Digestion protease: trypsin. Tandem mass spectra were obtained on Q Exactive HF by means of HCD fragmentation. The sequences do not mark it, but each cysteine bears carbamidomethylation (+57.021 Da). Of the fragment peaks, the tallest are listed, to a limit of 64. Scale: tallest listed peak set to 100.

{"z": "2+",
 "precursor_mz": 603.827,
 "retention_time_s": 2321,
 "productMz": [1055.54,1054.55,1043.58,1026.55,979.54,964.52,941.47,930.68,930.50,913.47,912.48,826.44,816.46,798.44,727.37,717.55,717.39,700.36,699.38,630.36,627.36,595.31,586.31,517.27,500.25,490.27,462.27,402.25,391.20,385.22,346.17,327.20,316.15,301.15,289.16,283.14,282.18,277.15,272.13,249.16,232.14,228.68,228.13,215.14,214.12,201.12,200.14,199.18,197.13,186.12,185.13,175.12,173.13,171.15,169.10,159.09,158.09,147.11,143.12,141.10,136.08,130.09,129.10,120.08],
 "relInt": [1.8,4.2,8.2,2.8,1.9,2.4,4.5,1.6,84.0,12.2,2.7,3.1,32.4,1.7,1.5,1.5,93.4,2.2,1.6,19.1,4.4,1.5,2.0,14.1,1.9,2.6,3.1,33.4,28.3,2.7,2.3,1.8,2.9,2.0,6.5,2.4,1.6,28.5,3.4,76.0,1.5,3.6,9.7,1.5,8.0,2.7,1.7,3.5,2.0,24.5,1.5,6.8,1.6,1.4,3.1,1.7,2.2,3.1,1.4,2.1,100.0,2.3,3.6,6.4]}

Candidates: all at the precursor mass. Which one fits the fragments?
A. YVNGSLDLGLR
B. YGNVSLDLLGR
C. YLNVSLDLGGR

Answer: C (YLNVSLDLGGR). The matched b and y ions number 2 for A, 3 for B and 13 for C.

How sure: 0.99
Identified fragments: imm Y = 136.08 | y1-NH3 = 158.09 | internal-SL-CO = 173.13 | y1 = 175.12 | internal-NV-CO = 186.12 | internal-LN-CO = 200.14 | internal-SL = 201.12 | internal-NV = 214.12 | internal-LN = 228.13 | y2 = 232.14 | a2 = 249.16 | y3-NH3 = 272.13 | b2 = 277.15 | internal-NVS-H2O = 283.14 | y3 = 289.16 | internal-NVS = 301.15 | internal-SLD = 316.15 | internal-LNV = 327.20 | y4-NH3 = 385.22 | b3 = 391.20 | y4 = 402.25 | a4 = 462.27 | b4 = 490.27 | y5-NH3 = 500.25 | y5 = 517.27 | precursor-NH3(2+) = 595.31 | y6 = 630.36 | y7-H2O = 699.38 | y7-NH3 = 700.36 | y7 = 717.39 | y8-H2O = 798.44 | y8 = 816.46 | y9-H2O = 912.48 | y9-NH3 = 913.47 | y9 = 930.50 | y10-NH3 = 1026.55 | y10 = 1043.58